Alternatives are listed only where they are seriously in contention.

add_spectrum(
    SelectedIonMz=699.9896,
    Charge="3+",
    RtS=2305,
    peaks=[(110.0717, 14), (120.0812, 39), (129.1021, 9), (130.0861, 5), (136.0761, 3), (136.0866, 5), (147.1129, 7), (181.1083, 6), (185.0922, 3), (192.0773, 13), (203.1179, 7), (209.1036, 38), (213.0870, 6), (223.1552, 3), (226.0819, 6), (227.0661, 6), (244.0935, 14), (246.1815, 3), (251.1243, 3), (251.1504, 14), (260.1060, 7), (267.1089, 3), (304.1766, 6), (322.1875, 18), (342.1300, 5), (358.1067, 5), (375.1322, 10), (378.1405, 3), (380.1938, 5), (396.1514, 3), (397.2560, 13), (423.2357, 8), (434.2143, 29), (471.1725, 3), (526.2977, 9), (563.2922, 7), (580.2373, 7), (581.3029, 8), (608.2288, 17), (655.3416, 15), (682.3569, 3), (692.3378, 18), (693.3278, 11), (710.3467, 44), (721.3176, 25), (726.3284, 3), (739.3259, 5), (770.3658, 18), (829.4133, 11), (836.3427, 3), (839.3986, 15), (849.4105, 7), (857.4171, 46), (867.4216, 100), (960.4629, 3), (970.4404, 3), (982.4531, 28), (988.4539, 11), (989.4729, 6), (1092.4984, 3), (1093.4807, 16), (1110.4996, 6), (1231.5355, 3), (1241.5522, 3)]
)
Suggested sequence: AHLTGTEFMQDPDEEHLK (confident)
Theoretical neutral mass: 2096.9473 Da; Precursor error: -0.2 ppm; Intensity explained: 88%; Source protein: PDZ and LIM domain protein 7 (PDLIM7, Q9NR12); Stretches of unproven order: A1-H2, G5-T6, H16-L17
Annotation: 867.4216 y7, 857.4171 b8, 710.3467 b7, 120.0812 immonium F, 209.1036 b2, 434.2143 y7^2, 982.4531 y8, 721.3176 PDEEHL internal, 770.3658 y6, 692.3378 b7-18, 322.1875 b3, 608.2288 PDEEH internal, 1093.4807 y9-17, 655.3416 y5, 839.3986 b8-18, 244.0935 QD internal, 251.1504 HL internal, 110.0717 immonium H, 397.2560 y3, 988.4539 b9, 375.1322 MQD internal, 526.2977 y4, 129.1021 y1-18, 423.2357 b4, 581.3029 b6, 563.2922 b6-18, 147.1129 y1, 260.1060 MQ internal, 203.1179 b4-18^2, 849.4105 y7-18, 213.0870 DP internal, 181.1083 a2, 304.1766 b3-18, 1110.4996 y9, 380.1938 EHL internal, 130.0861 y1-17, 342.1300 PDE internal, 682.3569 a7, 1092.4984 y9-18, 267.1089 EH internal, 960.4629 a9, 1241.5522 y10, 185.0922 DP-28 internal, 970.4404 b9-18, 223.1552 HL-28 internal, 471.1725 PDEE internal, 1231.5355 b11, 396.1514 EEH internal, 378.1405 EEH-18 internal

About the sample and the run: The sample derives from Homo sapiens. Fragmentation | HCD.